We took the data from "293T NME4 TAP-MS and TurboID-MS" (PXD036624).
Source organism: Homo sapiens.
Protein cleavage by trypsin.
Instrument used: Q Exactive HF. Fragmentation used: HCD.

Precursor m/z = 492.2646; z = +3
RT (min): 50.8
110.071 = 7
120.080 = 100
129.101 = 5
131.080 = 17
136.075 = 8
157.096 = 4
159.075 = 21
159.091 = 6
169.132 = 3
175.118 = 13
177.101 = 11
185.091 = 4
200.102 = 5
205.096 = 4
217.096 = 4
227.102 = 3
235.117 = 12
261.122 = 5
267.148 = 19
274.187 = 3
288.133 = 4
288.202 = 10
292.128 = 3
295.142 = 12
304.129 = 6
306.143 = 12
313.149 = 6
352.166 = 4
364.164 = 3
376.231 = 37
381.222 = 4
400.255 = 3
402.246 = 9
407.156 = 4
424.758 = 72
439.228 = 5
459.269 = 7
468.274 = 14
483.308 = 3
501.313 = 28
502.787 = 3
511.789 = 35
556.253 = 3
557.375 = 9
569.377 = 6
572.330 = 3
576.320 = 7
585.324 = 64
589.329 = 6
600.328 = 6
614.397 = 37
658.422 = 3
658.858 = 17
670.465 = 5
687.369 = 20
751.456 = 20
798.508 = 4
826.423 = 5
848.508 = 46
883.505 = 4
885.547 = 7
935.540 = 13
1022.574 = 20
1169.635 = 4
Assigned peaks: 110.071 -> imm. H | 120.080 -> imm. F | 131.080 -> a2 | 157.096 -> internal SP-CO | 159.075 -> b2 | 175.118 -> y1 | 177.101 -> internal GF-CO | 185.091 -> internal SP | 205.096 -> internal GF | 235.117 -> internal PH | 267.148 -> internal FF-CO | 274.187 -> y2 | 288.133 -> b3-H2O | 295.142 -> internal FF | 306.143 -> b3 | 352.166 -> internal GFF | 376.231 -> y6^2+ | 402.246 -> y3 | 424.758 -> y7^2+ | 459.269 -> y8-H2O^2+ | 468.274 -> y8^2+ | 501.313 -> y4 | 502.787 -> y9-H2O^2+ | 511.789 -> y9^2+ | 576.320 -> y10-H2O^2+ | 585.324 -> y10^2+ | 614.397 -> y5 | 658.858 -> y11^2+ | 687.369 -> y12^2+ | 751.456 -> y6 | 848.508 -> y7 | 935.540 -> y8 | 1022.574 -> y9 | 1169.635 -> y10
Best match: TGFFSSPHLVQVR, probability 0.99
Formula: C68H103N19O18 | Calculated monoisotopic mass: 1473.7728 Da | Matched intensity: 83% | Backbone bonds with an ion: 12 of 12 | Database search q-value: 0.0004 | Species: Homo sapiens | Precursor neutral mass: 1473.772 Da